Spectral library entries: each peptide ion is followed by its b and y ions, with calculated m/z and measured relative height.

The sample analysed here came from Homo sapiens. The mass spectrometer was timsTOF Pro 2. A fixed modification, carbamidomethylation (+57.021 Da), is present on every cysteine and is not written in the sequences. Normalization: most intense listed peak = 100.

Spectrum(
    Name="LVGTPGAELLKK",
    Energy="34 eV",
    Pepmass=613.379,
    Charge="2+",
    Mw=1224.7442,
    msms=[(213.160, 76, "b2+"), (275.208, 63, "y2+"), (371.229, 47, "b4+"), (388.292, 28, "y3+"), (501.376, 36, "y4+"), (701.456, 34, "y6+"), (758.477, 38, "y7+"), (838.467, 47, "b9+"), (855.530, 100, "y8+"), (956.578, 12, "y9+"), (1013.599, 73, "y10+"), (1112.667, 13, "y11+")]
)

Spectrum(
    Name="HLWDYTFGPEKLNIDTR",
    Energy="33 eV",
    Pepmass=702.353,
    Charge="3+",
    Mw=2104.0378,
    msms=[(251.150, 49, "b2+"), (276.167, 71, "y2+"), (437.230, 32, "b3+"), (504.278, 35, "y4+"), (543.301, 41, "y9++"), (552.257, 43, "b4+"), (571.812, 28, "y10++"), (618.321, 76, "y5+"), (645.346, 47, "y11++"), (695.870, 53, "y12++"), (715.320, 53, "b5+"), (731.405, 39, "y6+"), (744.370, 20, "b12++"), (777.402, 100, "y13++"), (801.391, 17, "b13++"), (816.367, 38, "b6+"), (859.500, 32, "y7+"), (915.446, 8, "b15++"), (927.955, 72, "y15++"), (963.436, 17, "b7+"), (984.497, 33, "y16++"), (988.542, 17, "y8+"), (1020.457, 18, "b8+"), (1085.595, 9, "y9+"), (1142.616, 62, "y10+"), (1246.553, 9, "b10+"), (1289.685, 22, "y11+"), (1553.796, 9, "y13+")]
)

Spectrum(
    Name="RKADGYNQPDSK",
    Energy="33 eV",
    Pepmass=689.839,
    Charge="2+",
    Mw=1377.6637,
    msms=[(234.145, 50, "y2+"), (349.172, 85, "y3+"), (446.225, 100, "y4+"), (471.267, 20, "b4+"), (691.352, 22, "b6+"), (805.395, 80, "b7+"), (908.411, 19, "y8+"), (933.454, 85, "b8+"), (1145.533, 56, "b10+")]
)

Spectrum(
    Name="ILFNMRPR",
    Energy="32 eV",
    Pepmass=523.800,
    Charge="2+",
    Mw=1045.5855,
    msms=[(227.175, 100, "b2+"), (272.172, 85, "y2+"), (374.244, 56, "b3+"), (428.273, 53, "y3+"), (488.287, 47, "b4+"), (673.356, 14, "y5+"), (820.425, 79, "y6+"), (933.509, 59, "y7+")]
)